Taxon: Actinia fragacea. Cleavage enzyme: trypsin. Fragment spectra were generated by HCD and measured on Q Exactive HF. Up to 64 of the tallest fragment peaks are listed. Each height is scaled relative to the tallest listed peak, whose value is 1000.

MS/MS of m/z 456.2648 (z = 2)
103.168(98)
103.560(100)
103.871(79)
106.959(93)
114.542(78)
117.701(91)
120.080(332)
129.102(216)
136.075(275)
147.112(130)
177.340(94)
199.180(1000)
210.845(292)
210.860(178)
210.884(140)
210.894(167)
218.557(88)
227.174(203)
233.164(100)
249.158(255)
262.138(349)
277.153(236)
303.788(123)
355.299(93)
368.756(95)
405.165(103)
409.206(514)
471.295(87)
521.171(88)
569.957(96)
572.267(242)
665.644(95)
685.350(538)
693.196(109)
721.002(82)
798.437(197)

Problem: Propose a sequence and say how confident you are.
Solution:
#1 LILYFDK (99%)

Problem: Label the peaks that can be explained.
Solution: 147.112 -> y1, 262.138 -> y2, 409.206 -> y3, 572.267 -> y4, 685.350 -> y5, 798.437 -> y6, 227.174 -> b2, 129.102 -> y1-H2O, 199.180 -> a2, 249.158 -> internal LY-CO, 277.153 -> internal LY, 120.080 -> imm. F, 136.075 -> imm. Y